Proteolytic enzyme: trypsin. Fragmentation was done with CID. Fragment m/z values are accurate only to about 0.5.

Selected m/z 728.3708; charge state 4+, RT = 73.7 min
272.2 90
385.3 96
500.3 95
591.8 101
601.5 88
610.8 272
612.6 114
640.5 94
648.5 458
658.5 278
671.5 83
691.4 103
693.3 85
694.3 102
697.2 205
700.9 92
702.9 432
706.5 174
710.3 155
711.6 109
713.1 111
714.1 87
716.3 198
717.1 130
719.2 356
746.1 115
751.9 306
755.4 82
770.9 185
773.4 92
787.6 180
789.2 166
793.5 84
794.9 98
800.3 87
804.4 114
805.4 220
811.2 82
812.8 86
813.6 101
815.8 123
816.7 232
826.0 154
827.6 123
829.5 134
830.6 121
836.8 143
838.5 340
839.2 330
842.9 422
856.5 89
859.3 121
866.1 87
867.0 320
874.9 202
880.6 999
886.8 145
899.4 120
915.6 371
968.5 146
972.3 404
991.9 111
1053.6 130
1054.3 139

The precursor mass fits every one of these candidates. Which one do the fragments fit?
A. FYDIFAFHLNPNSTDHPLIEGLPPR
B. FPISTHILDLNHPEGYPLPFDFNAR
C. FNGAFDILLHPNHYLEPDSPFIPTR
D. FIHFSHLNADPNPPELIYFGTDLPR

D
Matched b and y fragment ions: 10 for A, 9 for B, 3 for C and 27 for D.

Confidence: 99%
Peak identities: 272.2: y2 +PR, 385.3: y3 +L, 500.3: y4 +D, 601.5: y5 +T, 658.5: y6 +G, 805.4: y7 +F, 968.5: y8 +Y, 816.7: y14++, 838.5: y22+++, 591.8: b10++, 746.1: b13++ +PNP, 859.3: b15++ +PE, 915.6: b16++ +L, 972.3: b17++ +I, 648.5: b17+++, 1053.6: b18++ +Y, 702.9: b18+++, 751.9: b19+++ +F, 842.9: b22+++ +GTD, 880.6: b23+++ +L, 640.5: b11++ or y6-H2O